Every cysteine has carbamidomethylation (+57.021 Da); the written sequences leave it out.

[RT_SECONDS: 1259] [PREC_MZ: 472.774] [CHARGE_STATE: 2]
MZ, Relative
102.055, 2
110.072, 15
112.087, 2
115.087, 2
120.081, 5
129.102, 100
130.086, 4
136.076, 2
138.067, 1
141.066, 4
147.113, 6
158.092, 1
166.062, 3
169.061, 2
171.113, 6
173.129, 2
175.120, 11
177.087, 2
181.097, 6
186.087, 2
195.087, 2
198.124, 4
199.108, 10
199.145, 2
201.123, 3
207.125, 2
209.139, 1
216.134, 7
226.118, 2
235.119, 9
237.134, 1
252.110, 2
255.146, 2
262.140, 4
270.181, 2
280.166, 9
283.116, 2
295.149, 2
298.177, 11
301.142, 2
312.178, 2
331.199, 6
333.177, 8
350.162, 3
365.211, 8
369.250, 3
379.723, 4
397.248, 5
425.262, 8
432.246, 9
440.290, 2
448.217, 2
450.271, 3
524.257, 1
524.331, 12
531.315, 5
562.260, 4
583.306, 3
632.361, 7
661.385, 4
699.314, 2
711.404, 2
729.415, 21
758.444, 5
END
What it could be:
* SKPTVVADK - secure, 99%
Mods: none; Elemental formula: C41H73N11O14; Monoisotopic mass: 943.5338 Da; Intensity explained: 56%; Measured neutral mass: 943.533 Da; Peptide ends: one end was not made by the enzyme; Stretches of unproven order: S1-K2
Interpreted peaks: 147.113: y(1); 262.140: y(2); 333.177: y(3); 432.246: y(4); 531.315: y(5); 632.361: y(6); 729.415: y(7); 365.211: y(7)^2; 216.134: b(2); 129.102: y(1)-18; 130.086: y(1)-17; 711.404: y(7)-18; 198.124: b(2)-18; 199.108: b(2)-17; 298.177: b(6)-17^2; 270.181: VVA internal; 397.248: PTVV internal; 583.306: PTVVAD internal

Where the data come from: The sample was taken from Arabidopsis thaliana. Cleavage enzyme: trypsin. Fragmentation by HCD; spectra measured on Q Exactive Plus.